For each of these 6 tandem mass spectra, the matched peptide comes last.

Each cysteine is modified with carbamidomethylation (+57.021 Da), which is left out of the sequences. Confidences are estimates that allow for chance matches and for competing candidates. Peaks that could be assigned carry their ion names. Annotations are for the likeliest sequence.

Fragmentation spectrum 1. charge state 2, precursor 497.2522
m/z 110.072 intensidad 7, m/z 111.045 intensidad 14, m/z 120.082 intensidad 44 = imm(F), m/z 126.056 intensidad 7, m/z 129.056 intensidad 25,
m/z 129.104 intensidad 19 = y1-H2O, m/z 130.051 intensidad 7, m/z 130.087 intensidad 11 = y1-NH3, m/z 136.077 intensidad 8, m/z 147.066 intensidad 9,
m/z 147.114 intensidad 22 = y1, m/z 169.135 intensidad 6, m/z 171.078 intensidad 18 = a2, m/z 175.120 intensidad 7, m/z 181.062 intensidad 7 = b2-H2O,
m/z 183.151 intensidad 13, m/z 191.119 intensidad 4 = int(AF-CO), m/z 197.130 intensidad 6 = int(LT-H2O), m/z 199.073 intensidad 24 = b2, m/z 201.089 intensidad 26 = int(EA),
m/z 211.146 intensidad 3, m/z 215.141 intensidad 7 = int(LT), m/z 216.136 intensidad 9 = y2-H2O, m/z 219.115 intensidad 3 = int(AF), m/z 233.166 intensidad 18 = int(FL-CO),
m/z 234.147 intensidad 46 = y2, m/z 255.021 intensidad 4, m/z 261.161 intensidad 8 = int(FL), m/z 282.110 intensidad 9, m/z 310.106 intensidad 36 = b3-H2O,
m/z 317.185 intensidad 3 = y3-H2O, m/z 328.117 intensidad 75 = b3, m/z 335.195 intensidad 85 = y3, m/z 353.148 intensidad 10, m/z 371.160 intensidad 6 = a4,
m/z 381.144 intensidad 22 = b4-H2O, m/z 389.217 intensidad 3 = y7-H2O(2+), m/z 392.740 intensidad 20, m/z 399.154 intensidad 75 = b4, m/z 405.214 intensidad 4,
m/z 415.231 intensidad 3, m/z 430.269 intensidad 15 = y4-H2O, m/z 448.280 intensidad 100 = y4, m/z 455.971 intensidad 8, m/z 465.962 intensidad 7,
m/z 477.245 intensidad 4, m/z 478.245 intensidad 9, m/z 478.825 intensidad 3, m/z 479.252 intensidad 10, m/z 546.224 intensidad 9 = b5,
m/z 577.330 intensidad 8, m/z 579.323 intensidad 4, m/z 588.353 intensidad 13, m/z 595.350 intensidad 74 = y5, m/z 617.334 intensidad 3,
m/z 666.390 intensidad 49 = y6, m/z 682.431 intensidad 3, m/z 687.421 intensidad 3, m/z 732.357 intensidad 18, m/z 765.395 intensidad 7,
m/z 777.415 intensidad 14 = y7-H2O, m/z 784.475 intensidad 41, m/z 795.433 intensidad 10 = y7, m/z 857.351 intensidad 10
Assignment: [Gln->pyro-Glu]-QSEAFLTSK
ID confidence: 0.99

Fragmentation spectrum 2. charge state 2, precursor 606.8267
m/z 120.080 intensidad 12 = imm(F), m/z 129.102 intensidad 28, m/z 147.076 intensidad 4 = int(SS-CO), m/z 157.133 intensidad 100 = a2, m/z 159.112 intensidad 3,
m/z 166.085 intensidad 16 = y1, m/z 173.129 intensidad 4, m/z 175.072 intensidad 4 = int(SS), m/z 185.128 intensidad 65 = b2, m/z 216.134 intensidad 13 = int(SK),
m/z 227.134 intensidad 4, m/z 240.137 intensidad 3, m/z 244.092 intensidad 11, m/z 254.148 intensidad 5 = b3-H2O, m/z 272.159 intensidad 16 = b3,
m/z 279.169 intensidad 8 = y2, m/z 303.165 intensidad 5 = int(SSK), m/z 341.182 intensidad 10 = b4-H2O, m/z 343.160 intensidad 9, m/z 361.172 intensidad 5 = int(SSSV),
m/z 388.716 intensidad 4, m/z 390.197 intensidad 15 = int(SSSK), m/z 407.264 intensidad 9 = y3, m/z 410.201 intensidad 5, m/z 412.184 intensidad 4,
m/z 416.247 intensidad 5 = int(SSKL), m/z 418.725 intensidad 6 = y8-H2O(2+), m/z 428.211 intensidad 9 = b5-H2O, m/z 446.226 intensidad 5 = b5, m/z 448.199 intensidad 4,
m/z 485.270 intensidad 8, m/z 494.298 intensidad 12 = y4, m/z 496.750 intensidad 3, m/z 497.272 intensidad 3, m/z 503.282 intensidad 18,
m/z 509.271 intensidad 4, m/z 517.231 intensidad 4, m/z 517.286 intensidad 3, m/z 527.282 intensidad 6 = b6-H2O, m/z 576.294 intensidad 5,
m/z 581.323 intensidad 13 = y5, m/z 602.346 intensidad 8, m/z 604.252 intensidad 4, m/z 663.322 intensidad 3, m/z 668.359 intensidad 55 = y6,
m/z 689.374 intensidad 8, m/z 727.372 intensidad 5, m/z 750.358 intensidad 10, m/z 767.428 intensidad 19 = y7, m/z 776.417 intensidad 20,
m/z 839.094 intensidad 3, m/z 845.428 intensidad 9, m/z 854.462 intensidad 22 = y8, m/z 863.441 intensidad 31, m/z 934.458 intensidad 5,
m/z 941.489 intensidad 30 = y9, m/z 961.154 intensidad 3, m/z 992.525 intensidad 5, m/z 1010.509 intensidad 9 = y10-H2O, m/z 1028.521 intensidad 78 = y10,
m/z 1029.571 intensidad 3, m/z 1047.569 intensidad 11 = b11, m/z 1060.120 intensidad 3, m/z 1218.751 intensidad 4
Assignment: ALSSSVSSSKLF
ID confidence: 0.99

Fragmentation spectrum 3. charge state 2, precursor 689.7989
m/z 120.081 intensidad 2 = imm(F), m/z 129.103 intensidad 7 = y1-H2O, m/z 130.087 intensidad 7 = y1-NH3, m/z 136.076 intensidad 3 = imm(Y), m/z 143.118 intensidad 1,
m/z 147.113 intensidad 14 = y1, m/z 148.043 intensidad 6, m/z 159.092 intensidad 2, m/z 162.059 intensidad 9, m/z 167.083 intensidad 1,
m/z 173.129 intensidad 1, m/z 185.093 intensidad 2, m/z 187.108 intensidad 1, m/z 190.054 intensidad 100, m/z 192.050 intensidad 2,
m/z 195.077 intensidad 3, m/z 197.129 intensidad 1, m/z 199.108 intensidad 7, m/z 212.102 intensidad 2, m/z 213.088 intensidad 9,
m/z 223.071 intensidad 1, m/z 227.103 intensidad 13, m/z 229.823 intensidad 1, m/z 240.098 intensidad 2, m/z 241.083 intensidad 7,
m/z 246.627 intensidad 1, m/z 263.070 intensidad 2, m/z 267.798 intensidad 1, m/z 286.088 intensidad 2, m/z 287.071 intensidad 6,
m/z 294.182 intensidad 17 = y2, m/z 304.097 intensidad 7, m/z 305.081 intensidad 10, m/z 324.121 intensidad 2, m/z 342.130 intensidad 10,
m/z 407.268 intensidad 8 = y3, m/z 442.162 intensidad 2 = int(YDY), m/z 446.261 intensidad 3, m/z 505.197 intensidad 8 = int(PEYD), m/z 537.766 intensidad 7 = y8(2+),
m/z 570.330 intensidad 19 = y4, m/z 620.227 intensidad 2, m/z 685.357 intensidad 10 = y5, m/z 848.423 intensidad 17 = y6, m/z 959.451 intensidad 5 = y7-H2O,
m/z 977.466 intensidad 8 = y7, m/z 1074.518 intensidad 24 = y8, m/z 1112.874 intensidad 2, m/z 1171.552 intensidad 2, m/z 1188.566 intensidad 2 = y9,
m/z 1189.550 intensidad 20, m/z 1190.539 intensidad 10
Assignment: [Carbamyl]-M[Oxidation]NPEYDYLFK
ID confidence: 0.90

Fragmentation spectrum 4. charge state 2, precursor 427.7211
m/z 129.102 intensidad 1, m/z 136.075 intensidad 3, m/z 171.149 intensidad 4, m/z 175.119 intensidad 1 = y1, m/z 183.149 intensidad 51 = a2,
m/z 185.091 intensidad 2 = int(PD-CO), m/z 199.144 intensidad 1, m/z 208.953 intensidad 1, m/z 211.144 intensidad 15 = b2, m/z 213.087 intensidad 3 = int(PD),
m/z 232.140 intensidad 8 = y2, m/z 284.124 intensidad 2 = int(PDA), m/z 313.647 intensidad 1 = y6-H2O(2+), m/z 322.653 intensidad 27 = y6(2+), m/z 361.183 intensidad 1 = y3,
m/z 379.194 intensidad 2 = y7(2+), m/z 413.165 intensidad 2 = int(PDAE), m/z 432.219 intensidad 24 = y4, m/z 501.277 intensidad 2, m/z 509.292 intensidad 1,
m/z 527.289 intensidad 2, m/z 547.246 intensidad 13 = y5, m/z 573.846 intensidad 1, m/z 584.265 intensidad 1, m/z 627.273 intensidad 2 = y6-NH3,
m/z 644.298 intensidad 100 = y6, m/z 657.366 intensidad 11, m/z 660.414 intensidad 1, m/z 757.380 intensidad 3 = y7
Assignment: PLPDAEGR
ID confidence: 0.99

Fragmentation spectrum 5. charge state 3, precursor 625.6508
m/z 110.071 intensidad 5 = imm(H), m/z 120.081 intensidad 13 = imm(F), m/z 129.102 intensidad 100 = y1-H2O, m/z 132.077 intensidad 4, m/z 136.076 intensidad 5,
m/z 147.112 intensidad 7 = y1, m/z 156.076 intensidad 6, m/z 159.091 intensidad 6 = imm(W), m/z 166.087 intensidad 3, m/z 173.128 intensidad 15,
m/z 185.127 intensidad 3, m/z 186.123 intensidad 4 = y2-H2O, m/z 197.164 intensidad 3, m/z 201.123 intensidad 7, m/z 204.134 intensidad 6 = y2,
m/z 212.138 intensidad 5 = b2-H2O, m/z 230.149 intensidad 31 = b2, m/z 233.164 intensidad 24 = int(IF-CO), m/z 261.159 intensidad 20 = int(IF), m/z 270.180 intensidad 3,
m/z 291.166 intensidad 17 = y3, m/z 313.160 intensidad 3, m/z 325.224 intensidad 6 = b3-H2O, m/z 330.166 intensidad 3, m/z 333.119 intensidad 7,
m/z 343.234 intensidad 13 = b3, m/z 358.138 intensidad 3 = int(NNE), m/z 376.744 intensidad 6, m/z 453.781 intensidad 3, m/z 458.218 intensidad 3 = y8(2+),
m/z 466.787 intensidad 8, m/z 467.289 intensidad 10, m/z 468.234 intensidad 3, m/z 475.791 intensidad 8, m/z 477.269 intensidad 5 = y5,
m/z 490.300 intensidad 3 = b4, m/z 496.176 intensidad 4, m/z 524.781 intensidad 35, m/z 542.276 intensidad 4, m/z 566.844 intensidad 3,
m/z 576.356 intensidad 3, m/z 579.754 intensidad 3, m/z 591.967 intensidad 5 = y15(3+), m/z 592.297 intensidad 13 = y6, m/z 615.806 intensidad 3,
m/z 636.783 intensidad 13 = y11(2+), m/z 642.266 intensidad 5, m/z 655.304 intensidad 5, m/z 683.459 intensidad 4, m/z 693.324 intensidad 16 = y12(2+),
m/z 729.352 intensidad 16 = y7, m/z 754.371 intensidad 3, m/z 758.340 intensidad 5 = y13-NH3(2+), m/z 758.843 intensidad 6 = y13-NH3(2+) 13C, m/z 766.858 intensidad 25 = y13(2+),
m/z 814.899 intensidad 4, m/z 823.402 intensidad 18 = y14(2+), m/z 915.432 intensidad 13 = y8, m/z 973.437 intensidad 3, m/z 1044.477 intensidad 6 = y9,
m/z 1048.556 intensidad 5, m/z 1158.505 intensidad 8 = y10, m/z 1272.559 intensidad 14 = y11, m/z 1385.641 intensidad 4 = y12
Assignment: TKIFINNEWHDSVSGK
ID confidence: 0.99

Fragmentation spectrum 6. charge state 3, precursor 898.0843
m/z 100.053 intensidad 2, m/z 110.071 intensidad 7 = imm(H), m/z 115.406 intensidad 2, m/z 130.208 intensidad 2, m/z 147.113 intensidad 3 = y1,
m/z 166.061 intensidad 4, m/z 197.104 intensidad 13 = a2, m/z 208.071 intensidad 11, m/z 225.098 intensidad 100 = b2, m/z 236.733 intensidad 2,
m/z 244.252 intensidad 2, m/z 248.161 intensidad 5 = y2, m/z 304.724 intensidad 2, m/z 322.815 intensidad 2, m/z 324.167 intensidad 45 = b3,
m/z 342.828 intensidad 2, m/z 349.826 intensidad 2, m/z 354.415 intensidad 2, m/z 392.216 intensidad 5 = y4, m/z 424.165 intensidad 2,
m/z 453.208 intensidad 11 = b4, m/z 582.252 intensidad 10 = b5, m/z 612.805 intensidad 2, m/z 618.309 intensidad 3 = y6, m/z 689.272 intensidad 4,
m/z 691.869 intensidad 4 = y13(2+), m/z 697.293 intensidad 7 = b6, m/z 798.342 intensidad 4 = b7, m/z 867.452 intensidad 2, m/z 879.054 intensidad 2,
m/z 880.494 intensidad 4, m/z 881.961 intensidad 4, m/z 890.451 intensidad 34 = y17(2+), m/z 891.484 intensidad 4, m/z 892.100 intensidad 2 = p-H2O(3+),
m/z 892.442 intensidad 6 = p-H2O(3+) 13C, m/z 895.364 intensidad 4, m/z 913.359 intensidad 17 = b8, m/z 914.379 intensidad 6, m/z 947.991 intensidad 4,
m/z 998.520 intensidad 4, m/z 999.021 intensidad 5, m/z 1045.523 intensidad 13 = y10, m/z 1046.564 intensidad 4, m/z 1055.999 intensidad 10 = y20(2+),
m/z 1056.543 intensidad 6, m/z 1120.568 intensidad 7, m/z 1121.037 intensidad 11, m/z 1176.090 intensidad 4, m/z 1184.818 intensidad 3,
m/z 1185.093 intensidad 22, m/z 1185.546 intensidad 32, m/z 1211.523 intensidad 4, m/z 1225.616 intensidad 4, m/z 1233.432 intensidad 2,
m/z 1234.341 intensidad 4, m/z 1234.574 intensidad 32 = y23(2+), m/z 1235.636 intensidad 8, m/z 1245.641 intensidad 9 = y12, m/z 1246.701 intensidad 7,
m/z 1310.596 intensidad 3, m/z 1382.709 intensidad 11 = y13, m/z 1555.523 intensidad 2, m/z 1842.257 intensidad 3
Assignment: SHVEEDTDPNSVHSIPRSSPEGSTK
ID confidence: 0.99

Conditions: Taxon: Homo sapiens. Precursor fragmentation: HCD.